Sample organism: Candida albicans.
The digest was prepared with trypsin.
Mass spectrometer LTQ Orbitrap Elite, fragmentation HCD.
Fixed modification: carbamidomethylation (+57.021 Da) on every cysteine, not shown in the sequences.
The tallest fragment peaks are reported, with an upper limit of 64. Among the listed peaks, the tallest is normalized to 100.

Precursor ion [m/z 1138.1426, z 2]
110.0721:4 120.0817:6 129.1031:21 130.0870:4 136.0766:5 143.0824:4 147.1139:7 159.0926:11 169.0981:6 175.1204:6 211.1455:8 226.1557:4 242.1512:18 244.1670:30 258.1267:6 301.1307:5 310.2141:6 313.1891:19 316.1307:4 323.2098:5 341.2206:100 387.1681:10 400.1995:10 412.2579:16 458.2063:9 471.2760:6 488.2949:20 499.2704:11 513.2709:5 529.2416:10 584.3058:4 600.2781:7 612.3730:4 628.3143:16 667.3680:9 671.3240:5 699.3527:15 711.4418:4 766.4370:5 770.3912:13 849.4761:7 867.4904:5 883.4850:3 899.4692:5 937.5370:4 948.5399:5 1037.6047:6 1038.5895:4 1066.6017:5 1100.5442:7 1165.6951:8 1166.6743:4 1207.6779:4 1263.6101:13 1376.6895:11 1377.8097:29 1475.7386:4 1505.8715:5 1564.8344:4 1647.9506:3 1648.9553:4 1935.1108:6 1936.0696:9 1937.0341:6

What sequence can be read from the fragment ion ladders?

Charge 2+ and m/z 1138.1426 put the neutral mass of the precursor at 2274.271 Da.

The y series is read from the C-terminus and starts from water plus a proton (19.018):
y1 147.1139: +128.0961 = K
y2 244.1670: +97.0531 = P
y3 341.2206: +97.0536 = P
y4 412.2579: +71.0373 = A
y6 612.3730: +200.1151 = perhaps L/I + S, or T + V (order unknown)
y7 711.4418: +99.0688 = V
y 1377.8097: +666.3679 = an unresolved gap
What remains between the final y ion and the whole peptide (MH+)? 897.47 = an unresolved gap

b ladder, read from the N-terminal end, beginning with a proton (1.007):
b2 143.0824: +142.0751 = a gap consistent with A + A
b3 242.1512: +99.0688 = V
b4 313.1891: +71.0379 = A
b5 499.2704: +186.0813 = W
b6 628.3143: +129.0439 = E
b7 699.3527: +71.0384 = A
b8 770.3912: +71.0385 = A
b 1207.6779: +437.2867 = an unresolved gap
b 1564.8344: +357.1565 = an unresolved gap

Given the precursor mass, the b ion at 770.3912 and the y ion at 1377.8097 break bonds that are 128.08 apart: K
Given the precursor mass, the b ion at 1207.6779 and the y ion at 1377.8097 break bonds that are 309.20 apart: an unresolved gap

What the steps support is <142.0751>VAWEAAK<309.20><357.1565>V<200.1151>APPK; they leave the rest open.

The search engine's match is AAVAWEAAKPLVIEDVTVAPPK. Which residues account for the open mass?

The gap of 142.0751 is AA, calculated 142.074.
The gap of 309.20 is PLV, calculated 309.205.
The gap of 357.1565 is IED, calculated 357.154.
The gap of 200.1151 is TV, calculated 200.116.
Calculated mass 2274.262 Da; observed 2274.271 Da.

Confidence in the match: 99%
Labelled peaks:
147.11,y1+ +K
244.17,y2+ +P
341.22,y3+ +P
412.26,y4+ +A
612.37,y6+ +TV
711.44,y7+ +V
1377.81,y13+
143.08,b2+ +AA
242.15,b3+ +V
313.19,b4+ +A
499.27,b5+ +W
628.31,b6+ +E
699.35,b7+ +A
770.39,b8+ +A
1207.68,b12+
1564.83,b15+ +IED
129.10,y1-H2O+
130.09,y1-NH3+
226.16,y2-H2O+
323.21,y3-H2O+
471.28,a5+
169.10,int. AP
211.15,int. PL
258.13,int. AW
310.21,int. PLV
316.13,int. WE
387.17,int. AWE
458.21,int. AWEA
667.37,int. PLVIED
159.09,imm(W)